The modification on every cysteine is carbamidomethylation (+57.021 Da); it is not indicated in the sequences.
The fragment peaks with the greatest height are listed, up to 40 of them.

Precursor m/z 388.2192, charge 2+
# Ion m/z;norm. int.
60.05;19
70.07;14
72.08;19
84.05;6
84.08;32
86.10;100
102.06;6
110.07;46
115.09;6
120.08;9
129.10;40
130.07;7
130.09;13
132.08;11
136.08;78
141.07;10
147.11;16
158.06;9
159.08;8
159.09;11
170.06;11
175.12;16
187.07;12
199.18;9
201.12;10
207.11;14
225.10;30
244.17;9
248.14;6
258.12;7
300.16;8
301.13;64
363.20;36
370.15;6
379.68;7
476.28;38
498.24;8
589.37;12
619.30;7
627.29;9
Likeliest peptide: ADIITSR
Match confidence: 95%
Chemical formula: C32H58N10O12 | Calculated mass: 774.4236 Da | Matched intensity: 32% | Residues whose order the peaks leave open: A1-D2, T5-S6
Fragment matches:
175.12: y1
363.20: y3
476.28: y4
589.37: y5
187.07: b2
300.16: b3
159.08: a2
60.05: immonium S
86.10: immonium L/I

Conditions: The sample analysed here came from Saccharomyces cerevisiae. Sample details: treatment: anti-FLAG pull-down (bait Xrn1-FLAG); extract: SDS-PAGE in-gel tryptic digest. Protease: trypsin. Tandem mass spectra were obtained on Q Exactive by means of HCD fragmentation.